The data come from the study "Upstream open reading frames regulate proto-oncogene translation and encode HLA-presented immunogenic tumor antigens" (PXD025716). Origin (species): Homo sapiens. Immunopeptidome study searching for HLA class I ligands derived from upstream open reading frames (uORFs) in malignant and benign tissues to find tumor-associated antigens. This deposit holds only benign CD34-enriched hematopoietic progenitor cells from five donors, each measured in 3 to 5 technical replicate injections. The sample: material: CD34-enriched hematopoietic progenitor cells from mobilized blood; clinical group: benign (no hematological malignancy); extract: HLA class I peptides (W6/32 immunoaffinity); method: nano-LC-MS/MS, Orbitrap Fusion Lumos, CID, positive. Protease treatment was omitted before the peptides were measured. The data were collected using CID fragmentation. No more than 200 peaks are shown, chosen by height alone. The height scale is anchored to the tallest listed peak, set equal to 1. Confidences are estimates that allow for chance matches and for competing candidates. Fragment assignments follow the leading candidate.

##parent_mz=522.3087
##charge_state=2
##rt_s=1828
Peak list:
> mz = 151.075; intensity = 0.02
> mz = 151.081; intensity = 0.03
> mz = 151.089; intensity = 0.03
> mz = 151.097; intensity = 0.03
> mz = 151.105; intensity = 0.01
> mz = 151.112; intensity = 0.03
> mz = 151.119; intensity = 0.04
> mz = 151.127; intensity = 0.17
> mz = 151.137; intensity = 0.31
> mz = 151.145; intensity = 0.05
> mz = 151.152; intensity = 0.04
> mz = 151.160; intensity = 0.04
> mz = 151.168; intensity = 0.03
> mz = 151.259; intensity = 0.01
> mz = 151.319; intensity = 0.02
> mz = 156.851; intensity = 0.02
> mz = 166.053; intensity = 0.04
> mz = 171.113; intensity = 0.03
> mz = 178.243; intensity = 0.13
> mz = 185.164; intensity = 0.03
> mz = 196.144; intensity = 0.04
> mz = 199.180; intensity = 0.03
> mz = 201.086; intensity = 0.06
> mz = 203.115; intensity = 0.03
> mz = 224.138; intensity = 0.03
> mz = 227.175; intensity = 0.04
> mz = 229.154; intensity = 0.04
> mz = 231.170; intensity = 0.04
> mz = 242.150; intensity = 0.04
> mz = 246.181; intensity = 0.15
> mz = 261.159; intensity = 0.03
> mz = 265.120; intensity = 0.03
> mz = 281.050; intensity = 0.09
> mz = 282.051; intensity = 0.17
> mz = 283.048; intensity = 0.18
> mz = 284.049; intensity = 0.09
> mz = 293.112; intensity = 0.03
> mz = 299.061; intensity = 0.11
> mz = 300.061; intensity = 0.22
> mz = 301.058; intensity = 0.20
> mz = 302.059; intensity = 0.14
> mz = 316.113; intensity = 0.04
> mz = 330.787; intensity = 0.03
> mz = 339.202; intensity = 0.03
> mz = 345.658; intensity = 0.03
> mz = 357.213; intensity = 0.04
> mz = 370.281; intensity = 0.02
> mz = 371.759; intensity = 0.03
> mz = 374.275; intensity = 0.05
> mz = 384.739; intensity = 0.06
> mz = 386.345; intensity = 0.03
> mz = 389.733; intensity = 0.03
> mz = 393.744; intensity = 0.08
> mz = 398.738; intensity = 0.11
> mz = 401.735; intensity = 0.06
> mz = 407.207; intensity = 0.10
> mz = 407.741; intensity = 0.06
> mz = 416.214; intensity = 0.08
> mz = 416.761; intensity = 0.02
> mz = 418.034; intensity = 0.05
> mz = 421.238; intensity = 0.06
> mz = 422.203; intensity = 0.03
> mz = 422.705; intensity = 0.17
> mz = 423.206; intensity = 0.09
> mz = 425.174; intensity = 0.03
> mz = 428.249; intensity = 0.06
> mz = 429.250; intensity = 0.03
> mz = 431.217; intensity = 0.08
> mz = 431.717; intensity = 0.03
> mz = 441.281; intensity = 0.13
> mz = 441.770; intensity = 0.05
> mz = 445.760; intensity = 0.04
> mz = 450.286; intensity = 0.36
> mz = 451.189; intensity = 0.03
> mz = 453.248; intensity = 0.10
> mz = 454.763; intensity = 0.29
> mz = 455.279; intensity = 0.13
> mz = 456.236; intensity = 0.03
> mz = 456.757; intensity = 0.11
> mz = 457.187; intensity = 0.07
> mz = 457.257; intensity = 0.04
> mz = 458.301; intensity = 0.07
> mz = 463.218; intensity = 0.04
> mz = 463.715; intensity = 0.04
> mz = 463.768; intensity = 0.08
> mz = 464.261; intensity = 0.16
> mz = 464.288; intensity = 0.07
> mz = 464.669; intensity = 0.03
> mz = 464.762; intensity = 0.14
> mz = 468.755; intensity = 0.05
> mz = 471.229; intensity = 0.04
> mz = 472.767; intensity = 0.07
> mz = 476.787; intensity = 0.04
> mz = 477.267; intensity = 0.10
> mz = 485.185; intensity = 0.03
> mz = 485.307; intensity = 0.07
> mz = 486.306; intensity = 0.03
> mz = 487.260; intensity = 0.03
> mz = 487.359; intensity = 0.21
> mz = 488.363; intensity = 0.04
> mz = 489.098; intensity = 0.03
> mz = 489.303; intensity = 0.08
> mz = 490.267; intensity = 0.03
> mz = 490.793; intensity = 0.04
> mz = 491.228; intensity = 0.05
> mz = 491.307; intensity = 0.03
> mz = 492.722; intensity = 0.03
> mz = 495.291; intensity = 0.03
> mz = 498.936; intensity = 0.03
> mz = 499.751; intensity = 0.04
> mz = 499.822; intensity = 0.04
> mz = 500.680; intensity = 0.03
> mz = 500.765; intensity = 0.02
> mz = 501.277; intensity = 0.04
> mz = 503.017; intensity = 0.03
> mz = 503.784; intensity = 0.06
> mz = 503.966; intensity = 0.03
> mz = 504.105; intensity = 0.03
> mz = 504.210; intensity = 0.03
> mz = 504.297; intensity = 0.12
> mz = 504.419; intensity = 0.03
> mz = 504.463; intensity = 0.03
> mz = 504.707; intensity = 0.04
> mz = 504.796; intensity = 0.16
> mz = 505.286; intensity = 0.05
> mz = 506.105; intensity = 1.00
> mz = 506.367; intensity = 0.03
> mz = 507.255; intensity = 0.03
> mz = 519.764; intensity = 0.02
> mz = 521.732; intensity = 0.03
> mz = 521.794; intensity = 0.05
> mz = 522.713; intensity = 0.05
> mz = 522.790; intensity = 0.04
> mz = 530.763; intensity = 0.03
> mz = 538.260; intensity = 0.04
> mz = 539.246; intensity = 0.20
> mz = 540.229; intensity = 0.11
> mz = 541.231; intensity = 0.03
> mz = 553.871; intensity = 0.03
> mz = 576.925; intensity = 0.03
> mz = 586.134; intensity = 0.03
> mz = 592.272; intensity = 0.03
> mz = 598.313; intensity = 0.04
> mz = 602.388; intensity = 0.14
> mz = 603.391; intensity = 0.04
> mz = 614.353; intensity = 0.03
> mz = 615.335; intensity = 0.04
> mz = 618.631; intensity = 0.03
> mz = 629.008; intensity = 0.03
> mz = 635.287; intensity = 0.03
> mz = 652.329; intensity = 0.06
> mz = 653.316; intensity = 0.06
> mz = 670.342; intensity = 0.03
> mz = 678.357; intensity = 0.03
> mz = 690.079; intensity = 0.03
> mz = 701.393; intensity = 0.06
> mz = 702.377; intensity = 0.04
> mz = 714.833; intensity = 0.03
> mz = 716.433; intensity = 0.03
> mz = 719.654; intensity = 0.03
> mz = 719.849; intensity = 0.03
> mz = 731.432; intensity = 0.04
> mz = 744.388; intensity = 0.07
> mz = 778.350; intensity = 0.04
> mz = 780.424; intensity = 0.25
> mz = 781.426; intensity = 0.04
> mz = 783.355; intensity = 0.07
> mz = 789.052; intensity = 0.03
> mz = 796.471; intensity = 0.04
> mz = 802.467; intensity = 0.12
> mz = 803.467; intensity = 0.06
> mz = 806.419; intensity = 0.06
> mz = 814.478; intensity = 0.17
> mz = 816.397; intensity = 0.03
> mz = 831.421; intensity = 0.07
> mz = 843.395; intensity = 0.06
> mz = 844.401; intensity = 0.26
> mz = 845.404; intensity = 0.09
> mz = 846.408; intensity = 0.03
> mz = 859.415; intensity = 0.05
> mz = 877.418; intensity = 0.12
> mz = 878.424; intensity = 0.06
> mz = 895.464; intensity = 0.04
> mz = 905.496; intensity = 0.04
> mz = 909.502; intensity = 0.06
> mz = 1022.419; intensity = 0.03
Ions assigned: [(246.181, "y2"), (374.275, "y3"), (487.359, "y4"), (602.388, "y5"), (731.432, "y6"), (802.467, "y7"), (401.735, "y7^2"), (242.150, "b2"), (670.342, "b6"), (463.768, "b8^2"), (229.154, "y2-NH3"), (357.213, "y6-H2O^2"), (224.138, "b2-H2O"), (539.246, "b5-H2O"), (540.229, "b5-NH3"), (652.329, "b6-H2O"), (653.316, "b6-NH3"), (780.424, "b7-H2O"), (909.502, "b8-NH3"), (454.763, "b8-H2O^2"), (316.113, "int(AED)"), (370.281, "int(LKK)"), (485.307, "int(DLKK)"), (486.306, "int(DLKK) M+1"), (488.363, "y4 M+1"), (541.231, "b5-NH3 M+1"), (603.391, "y5 M+1"), (781.426, "b7-H2O M+1"), (803.467, "y7 M+1")]
Top hit: QLAEDLKKV
Conf.: 99%
Chemical formula: C46H82N12O15; Mass error: +0.6 ppm; Bonds covered: 7 of 8; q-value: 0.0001; From protein: Dynamin-like GTPase OPA1, mitochondrial (OPA1, O60313); Residues: 934-942; Organism: Homo sapiens; Stretches of unproven order: Q1-L2